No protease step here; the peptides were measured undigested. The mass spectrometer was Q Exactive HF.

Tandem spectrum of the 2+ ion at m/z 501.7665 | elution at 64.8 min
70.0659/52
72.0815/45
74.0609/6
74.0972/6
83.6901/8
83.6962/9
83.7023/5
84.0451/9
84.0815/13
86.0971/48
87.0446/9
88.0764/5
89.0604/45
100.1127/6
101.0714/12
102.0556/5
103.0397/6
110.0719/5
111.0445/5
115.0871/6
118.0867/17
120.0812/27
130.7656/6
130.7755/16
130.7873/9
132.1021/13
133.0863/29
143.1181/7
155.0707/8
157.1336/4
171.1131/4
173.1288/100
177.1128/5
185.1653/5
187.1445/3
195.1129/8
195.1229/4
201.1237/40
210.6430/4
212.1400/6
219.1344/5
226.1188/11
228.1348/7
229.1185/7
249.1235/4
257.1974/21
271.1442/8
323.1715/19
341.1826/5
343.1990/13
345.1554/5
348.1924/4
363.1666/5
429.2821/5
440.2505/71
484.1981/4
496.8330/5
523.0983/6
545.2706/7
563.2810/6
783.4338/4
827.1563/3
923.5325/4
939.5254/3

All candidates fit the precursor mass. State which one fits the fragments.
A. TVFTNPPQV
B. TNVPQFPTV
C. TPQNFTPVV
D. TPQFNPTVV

A, which is TVFTNPPQV.

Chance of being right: 0.98
Peak annotations:
| m/z | ion |
|---|---|
| 70.0659 | immonium P |
| 72.0815 | immonium V |
| 74.0609 | a1 |
| 84.0451 | immonium Q-NH3 |
| 101.0714 | immonium Q |
| 118.0867 | y1 |
| 120.0812 | immonium F |
| 173.1288 | a2 |
| 195.1129 | int PP |
| 201.1237 | b2 |
| 226.1188 | int PQ |
| 228.1348 | y2-H2O |
| 229.1185 | y2-NH3 |
| 249.1235 | int FT |
| 323.1715 | int PPQ |
| 343.1990 | y3 |
| 345.1554 | int FTN-H2O |
| 348.1924 | b3 |
| 363.1666 | int FTN |
| 440.2505 | y4 |
| 545.2706 | b5-H2O |
| 563.2810 | b5 |